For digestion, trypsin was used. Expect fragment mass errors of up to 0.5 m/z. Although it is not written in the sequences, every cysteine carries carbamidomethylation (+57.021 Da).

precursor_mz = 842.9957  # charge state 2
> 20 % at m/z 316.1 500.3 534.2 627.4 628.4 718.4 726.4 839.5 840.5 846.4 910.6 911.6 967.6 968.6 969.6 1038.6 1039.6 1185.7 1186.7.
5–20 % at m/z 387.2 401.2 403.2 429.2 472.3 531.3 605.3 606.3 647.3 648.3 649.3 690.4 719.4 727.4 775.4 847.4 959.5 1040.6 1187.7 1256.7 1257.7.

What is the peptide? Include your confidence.
LAMLAFAGALVPELLR, 0.99

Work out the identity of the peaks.
| m/z | ion |
|---|---|
| 316.1 | b3 |
| 401.2 | y3 |
| 429.2 | b4 |
| 472.3 | a5 |
| 500.3 | b5 |
| 627.4 | y5 |
| 628.4 | y5 13C |
| 647.3 | b6 |
| 690.4 | a7 |
| 718.4 | b7 |
| 726.4 | y6 |
| 727.4 | y6 13C |
| 775.4 | b8 |
| 839.5 | y7 |
| 840.5 | y7 13C |
| 846.4 | b9 |
| 847.4 | b9 13C |
| 910.6 | y8 |
| 959.5 | b10 |
| 967.6 | y9 |
| 968.6 | y9 13C |
| 1038.6 | y10 |
| 1039.6 | y10 13C |
| 1185.7 | y11 |
| 1186.7 | y11 13C |
| 1256.7 | y12 |
| 1257.7 | y12 13C |

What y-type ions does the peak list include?
y3, y5, y6, y7, y8, y9, y10, y11 and y12.

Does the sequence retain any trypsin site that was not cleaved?
The peptide contains none.

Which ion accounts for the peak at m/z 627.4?
The peak at m/z 627.4 is y5: the last 5 residues (PELLR), charge 1+.